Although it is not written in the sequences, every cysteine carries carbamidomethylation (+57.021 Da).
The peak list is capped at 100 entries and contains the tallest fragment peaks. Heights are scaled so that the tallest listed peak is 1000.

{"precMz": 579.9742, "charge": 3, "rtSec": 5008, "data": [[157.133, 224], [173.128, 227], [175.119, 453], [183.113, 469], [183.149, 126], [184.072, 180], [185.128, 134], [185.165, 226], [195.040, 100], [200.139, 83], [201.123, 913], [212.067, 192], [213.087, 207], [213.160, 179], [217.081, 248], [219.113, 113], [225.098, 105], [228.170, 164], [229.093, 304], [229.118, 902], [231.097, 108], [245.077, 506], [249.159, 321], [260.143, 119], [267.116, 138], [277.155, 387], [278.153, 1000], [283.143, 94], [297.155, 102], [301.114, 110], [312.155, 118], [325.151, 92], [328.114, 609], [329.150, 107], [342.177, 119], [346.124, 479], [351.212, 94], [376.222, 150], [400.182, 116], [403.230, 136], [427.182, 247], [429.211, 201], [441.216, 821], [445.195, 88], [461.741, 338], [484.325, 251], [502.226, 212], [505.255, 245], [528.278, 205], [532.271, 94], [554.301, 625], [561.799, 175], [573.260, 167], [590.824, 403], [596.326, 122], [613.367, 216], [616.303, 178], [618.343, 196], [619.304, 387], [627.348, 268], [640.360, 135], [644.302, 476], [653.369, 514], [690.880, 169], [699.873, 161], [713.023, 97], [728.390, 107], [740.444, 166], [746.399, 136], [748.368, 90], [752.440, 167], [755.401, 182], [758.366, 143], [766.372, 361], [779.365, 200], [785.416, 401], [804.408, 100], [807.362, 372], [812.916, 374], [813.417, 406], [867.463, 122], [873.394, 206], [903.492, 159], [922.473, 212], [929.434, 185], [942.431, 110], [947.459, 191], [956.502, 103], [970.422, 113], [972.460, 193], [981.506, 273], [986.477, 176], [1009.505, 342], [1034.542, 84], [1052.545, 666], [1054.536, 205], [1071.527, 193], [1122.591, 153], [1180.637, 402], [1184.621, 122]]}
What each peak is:
a2 201.12
b2 229.12
y2-H2O 260.14
y2 278.15
AND internal 301.11
DET-H2O internal 328.11
DET internal 346.12
VLY internal 376.22
ANDV internal 400.18
KAND internal 429.21
y3 441.22
DETV internal 445.20
y4 554.30
y10^2 590.82
y11^2 640.36
y5 653.37
y12^2 690.88
y13-H2O^2 746.40
y6 752.44
y13^2 755.40
y14-NH3^2 804.41
y14^2 812.92
y14^2 M+1 813.42
y7 867.46
y8 981.51
b9 986.48
y9-H2O 1034.54
y9 1052.55
y10 1180.64
b11 1184.62
Sequences that fit:
* IDETVKANDVVLYMK (confident, 99%)
PTMs: none; Molecular formula: C77H128N18O25S; Theoretical neutral mass: 1736.9019 Da; Precursor error: -0.6 ppm; Intensity explained: 42%; Backbone bonds with an ion: 13 of 14; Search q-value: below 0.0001; From protein: Glutaredoxin (SPO1868, Q5LSA0); Position in protein: 8-22; Stretches of unproven order: M14-K15

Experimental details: The study's record names Alteromonas macleodii and Ruegeria pomeroyi DSS-3. Sample details: strain: DSS-3; material: cells; medium: glucose + acetate. Cleavage enzyme: trypsin. Measurements were performed with Orbitrap Fusion as the instrument.